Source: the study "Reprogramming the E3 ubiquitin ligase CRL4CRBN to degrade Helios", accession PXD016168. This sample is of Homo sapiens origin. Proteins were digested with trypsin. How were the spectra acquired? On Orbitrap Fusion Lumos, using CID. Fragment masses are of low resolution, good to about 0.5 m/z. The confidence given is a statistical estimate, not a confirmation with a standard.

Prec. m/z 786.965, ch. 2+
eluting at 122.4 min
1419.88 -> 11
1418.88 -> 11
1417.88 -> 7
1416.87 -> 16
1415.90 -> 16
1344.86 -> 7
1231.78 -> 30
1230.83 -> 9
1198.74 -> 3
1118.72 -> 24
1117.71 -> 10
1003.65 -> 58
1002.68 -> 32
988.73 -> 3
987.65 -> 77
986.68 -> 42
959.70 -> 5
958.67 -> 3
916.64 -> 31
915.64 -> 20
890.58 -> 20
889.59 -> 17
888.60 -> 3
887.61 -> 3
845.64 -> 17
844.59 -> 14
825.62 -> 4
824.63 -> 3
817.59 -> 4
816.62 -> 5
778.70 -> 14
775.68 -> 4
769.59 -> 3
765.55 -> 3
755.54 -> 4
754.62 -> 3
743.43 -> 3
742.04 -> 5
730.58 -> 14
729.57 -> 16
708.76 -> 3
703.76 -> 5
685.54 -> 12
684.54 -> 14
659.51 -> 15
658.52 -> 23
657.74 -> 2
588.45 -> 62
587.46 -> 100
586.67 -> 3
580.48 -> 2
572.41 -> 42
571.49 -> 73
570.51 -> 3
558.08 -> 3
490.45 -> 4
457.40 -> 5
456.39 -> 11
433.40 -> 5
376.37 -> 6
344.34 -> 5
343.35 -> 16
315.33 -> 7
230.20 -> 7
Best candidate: (tmt)-ILDLC(cam)AAPGGK(tmt), confident, 99%
Mods: a TMT 6/10/11-plex tag on the N-terminus, carbamidomethylation on C5 and a TMT 6/10/11-plex tag on K11
Calculated mass: 1571.9111 Da
Bond coverage: 10 of 10
Protein: tRNA (cytosine(72)-C(5))-methyltransferase NSUN6 (NSUN6, Q8TEA1)
Residues: 238-248
Organism: Homo sapiens
Observed mass: 1571.915 Da
Peak assignments:
1419.88 -> 11 = unassigned
1418.88 -> 11 = unassigned
1417.88 -> 7 = unassigned
1416.87 -> 16 = unassigned
1415.90 -> 16 = unassigned
1344.86 -> 7 = unassigned
1231.78 -> 30 = unassigned
1230.83 -> 9 = y10
1198.74 -> 3 = unassigned
1118.72 -> 24 = unassigned
1117.71 -> 10 = y9
1003.65 -> 58 = unassigned
1002.68 -> 32 = y8
988.73 -> 3 = unassigned
987.65 -> 77 = unassigned
986.68 -> 42 = b7
959.70 -> 5 = unassigned
958.67 -> 3 = a7
916.64 -> 31 = unassigned
915.64 -> 20 = b6
890.58 -> 20 = unassigned
889.59 -> 17 = y7
888.60 -> 3 = unassigned
887.61 -> 3 = a6
845.64 -> 17 = unassigned
844.59 -> 14 = b5
825.62 -> 4 = unassigned
824.63 -> 3 = unassigned
817.59 -> 4 = unassigned
816.62 -> 5 = a5
778.70 -> 14 = unassigned
775.68 -> 4 = unassigned
769.59 -> 3 = unassigned
765.55 -> 3 = unassigned
755.54 -> 4 = unassigned
754.62 -> 3 = unassigned
743.43 -> 3 = unassigned
742.04 -> 5 = unassigned
730.58 -> 14 = unassigned
729.57 -> 16 = y6
708.76 -> 3 = unassigned
703.76 -> 5 = unassigned
685.54 -> 12 = unassigned
684.54 -> 14 = b4
659.51 -> 15 = unassigned
658.52 -> 23 = y5
657.74 -> 2 = unassigned
588.45 -> 62 = unassigned
587.46 -> 100 = y4
586.67 -> 3 = unassigned
580.48 -> 2 = unassigned
572.41 -> 42 = unassigned
571.49 -> 73 = b3
570.51 -> 3 = y4-NH3
558.08 -> 3 = unassigned
490.45 -> 4 = y3
457.40 -> 5 = b2+i
456.39 -> 11 = b2
433.40 -> 5 = y2
376.37 -> 6 = y1
344.34 -> 5 = unassigned
343.35 -> 16 = b1
315.33 -> 7 = a1
230.20 -> 7 = unassigned